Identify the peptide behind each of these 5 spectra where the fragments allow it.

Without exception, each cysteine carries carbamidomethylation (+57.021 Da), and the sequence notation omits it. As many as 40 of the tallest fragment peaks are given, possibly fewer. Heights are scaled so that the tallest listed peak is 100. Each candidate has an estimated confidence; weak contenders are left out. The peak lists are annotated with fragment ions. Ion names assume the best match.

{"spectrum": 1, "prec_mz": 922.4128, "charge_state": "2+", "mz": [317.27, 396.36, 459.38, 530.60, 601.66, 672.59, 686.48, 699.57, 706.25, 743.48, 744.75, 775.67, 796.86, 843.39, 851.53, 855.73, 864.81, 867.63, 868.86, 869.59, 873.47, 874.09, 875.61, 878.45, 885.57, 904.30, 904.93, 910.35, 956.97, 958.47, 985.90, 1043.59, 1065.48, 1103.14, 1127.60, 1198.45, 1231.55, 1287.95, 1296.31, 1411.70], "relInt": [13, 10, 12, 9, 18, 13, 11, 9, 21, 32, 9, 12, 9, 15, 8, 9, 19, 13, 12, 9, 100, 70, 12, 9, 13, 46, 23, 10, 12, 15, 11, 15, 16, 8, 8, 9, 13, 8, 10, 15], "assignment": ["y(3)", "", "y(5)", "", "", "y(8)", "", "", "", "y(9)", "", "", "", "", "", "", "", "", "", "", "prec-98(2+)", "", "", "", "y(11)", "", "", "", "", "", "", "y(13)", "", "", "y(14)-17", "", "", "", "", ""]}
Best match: TS(+79.97)DGATSTSAAAAAAAAAAAR, 0.55; else T(+79.97)SDGATSTSAAAAAAAAAAAR, 0.30; else TSDGAT(+79.97)STSAAAAAAAAAAAR, 0.10
Too few site-determining ions to place the modification firmly.
Protein: Protein BRASSINAZOLE-RESISTANT 1 (BZR1, Q8S307)

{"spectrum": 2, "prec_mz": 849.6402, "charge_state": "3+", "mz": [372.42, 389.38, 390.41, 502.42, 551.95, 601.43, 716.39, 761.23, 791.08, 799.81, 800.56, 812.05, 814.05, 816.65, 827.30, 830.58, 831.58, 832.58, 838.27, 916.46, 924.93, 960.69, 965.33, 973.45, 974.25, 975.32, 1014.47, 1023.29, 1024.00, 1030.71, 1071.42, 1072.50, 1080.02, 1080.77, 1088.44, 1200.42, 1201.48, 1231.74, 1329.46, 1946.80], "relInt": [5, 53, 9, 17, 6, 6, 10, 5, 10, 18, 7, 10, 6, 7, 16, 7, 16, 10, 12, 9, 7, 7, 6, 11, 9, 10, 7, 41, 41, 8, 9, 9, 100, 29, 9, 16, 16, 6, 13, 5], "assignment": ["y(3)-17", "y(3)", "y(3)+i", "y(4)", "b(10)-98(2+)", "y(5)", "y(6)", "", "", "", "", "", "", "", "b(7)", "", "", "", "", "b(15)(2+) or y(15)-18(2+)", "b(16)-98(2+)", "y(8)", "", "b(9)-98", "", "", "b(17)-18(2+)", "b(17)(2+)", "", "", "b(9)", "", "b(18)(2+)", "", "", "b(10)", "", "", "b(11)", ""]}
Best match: NDAS(+79.97)DDEDEEEEEDEDVINQK, 0.99
Monoisotopic mass: 2545.8977 Da
Error: +0.4 ppm
Intensity explained: 57%

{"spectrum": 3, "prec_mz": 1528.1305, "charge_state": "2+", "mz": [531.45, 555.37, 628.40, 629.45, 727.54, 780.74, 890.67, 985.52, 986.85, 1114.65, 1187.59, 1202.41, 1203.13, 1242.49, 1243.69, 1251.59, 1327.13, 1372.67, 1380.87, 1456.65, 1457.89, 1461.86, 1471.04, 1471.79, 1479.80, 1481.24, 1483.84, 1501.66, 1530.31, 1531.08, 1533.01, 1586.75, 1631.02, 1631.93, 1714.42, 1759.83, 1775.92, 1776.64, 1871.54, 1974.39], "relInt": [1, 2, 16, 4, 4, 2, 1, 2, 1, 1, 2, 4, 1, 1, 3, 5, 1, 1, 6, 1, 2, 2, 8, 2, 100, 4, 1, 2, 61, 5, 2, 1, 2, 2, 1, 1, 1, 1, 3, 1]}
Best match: not identified

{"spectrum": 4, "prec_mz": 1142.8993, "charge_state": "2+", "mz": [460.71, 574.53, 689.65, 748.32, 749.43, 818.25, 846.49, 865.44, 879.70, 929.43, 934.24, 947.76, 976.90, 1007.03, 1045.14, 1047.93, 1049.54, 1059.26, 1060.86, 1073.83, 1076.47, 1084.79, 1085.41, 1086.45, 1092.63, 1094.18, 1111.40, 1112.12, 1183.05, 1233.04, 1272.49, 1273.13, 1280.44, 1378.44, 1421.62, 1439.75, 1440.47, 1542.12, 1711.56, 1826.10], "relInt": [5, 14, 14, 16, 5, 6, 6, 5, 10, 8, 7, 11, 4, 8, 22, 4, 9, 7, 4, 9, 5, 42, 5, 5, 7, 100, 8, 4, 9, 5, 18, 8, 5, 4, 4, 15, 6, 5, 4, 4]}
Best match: no confident match

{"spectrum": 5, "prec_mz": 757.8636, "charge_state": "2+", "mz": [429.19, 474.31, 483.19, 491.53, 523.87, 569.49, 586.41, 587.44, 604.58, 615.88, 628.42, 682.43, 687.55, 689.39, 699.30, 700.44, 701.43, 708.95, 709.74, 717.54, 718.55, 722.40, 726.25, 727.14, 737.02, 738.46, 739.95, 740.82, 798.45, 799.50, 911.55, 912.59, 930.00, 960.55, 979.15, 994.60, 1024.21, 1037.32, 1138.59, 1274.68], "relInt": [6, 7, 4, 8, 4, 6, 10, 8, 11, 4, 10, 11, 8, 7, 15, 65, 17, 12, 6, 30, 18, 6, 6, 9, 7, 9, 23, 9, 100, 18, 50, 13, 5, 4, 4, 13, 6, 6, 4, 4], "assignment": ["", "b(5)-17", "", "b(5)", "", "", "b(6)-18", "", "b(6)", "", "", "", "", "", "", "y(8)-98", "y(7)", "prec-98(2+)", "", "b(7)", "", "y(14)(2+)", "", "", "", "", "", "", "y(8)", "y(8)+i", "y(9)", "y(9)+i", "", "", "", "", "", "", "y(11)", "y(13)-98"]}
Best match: AASFNIIPSS(+79.97)TGAAK, 0.40; else AASFNIIPS(+79.97)STGAAK, 0.30; else AASFNIIPSST(+79.97)GAAK, 0.30
Too few site-determining ions to place the modification firmly.

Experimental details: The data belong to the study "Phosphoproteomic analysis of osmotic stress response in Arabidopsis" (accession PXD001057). This one is from Arabidopsis thaliana. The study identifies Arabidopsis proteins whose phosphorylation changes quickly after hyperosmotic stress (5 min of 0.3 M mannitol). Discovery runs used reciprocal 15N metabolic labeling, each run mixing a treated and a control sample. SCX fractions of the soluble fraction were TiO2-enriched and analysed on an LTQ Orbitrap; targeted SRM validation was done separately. Seedlings grown in liquid culture 10 d with 14N or 15N nitrogen; mixed 1:1 (treated/control); soluble proteins methanol/chloroform precipitated, trypsin digested, SCX fractionated, TiO2 phosphopeptide enrichment, LC-MS/MS on LTQ Orbitrap. Spectra from LTQ Orbitrap. Fragments were measured at unit resolution, so match them within 0.5 m/z.